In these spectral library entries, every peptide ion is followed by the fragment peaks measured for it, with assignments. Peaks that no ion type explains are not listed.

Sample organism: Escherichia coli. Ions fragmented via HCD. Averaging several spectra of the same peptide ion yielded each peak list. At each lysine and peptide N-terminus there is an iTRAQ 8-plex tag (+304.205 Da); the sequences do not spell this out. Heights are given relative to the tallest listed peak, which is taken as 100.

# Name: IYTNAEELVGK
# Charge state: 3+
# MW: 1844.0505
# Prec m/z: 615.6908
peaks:
102.055: 39% = immonium E
129.103: 4% = int. VG-28
136.076: 21% = immonium Y
157.098: 5% = int. VG
186.088: 3% = int. NA
201.087: 9% = int. AE
216.098: 6% = int. TN
241.083: 7% = int. EE-18
259.093: 21% = int. EE
305.210: 19% = tag ion
330.130: 5% = int. AEE
390.301: 6% = a1
418.295: 60% = b1
451.316: 29% = y1
508.338: 100% = y2
581.360: 23% = b2
607.408: 35% = y3
664.398: 7% = b3-18
682.407: 10% = b3
720.490: 7% = y4
796.449: 24% = b4
849.539: 4% = y5
867.487: 22% = b5
996.529: 24% = b6
1097.583: 4% = a7
1125.574: 42% = b7
1238.650: 6% = b8
Estimated probability: 99%